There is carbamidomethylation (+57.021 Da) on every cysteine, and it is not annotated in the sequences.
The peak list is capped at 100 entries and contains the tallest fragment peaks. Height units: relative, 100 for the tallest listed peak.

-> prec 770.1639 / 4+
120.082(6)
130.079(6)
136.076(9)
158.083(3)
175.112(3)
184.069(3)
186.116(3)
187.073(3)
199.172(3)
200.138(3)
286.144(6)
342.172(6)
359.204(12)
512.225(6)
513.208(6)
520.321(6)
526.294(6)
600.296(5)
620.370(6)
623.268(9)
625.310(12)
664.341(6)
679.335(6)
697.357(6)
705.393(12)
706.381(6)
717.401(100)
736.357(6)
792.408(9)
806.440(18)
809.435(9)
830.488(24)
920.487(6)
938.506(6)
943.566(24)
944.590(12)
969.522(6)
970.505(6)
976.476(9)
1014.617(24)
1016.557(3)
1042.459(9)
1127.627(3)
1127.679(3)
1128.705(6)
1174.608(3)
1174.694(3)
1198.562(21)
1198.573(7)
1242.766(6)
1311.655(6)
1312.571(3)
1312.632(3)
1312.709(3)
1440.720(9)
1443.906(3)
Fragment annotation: 120.082 -> immonium F; 136.076 -> immonium Y; 359.204 -> y6++; 512.225 -> int. PWNN; 520.321 -> b5+; 705.393 -> b7+; 717.401 -> y6+; 806.440 -> b8+; 830.488 -> y7+; 943.566 -> y8+; 969.522 -> b9+; 1014.617 -> y9+; 1127.679 -> y10+; 1198.573 -> b11+; 1311.655 -> b12+
Suggested sequence: LIHGVNATYNDIQPWNNLALLPLFNAR, 90%
Formula: C142H217N39O38; Precursor error: +0.6 ppm; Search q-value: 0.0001; Stretches of unproven order: L1-V5, N6-A7, N10-D11, Q13-N17, P22-R27

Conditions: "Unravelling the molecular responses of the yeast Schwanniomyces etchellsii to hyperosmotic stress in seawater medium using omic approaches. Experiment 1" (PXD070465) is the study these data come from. Recorded for this sample: organism: Schwanniomyces etchellsii; strain: CECT 11406; material: yeast cells. Digestion of the proteins employed trypsin. Mass spectrometer: TripleTOF 6600+.